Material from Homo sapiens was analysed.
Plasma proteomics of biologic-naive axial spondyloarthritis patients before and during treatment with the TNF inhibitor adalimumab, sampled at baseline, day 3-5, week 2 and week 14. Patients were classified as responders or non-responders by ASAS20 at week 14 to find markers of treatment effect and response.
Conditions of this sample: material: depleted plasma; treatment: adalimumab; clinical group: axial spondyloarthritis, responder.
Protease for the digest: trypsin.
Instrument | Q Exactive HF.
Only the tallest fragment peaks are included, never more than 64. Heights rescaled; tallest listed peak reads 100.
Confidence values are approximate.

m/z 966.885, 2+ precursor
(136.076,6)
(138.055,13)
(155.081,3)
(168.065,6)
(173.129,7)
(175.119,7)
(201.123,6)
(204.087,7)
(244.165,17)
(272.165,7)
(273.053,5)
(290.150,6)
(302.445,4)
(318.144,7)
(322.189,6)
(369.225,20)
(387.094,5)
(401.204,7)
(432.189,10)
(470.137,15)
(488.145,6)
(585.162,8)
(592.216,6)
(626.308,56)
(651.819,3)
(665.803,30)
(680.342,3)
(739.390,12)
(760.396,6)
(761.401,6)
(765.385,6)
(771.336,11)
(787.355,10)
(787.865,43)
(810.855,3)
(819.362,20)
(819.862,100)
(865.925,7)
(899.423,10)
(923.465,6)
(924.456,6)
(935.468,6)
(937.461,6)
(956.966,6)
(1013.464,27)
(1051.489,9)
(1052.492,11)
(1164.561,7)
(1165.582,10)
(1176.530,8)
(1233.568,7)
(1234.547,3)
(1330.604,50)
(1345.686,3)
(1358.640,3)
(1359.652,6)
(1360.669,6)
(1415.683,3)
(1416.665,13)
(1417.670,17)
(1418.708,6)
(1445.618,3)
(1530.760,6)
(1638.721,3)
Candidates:
1. C[Pyro-carbamidomethyl]ENTDPGYNC[Carbamidomethyl]LPC[Carbamidomethyl]PPR (75%)
Annotation: immonium Y = 136.076 | y1 = 175.119 | b2 = 273.053 | internal PGY = 318.144 | y3 = 369.225 | b3 = 387.094 | internal PGYN = 432.189 | b4-H2O = 470.137 | b4 = 488.145 | b5-H2O = 585.162 | internal PGYNC[Carbamidomethyl] = 592.216 | y5 = 626.308 | y11++ = 665.803 | y6 = 739.390 | y7 = 899.423 | y8 = 1013.464 | y9 = 1176.530 | y11 = 1330.604 | y12 = 1445.618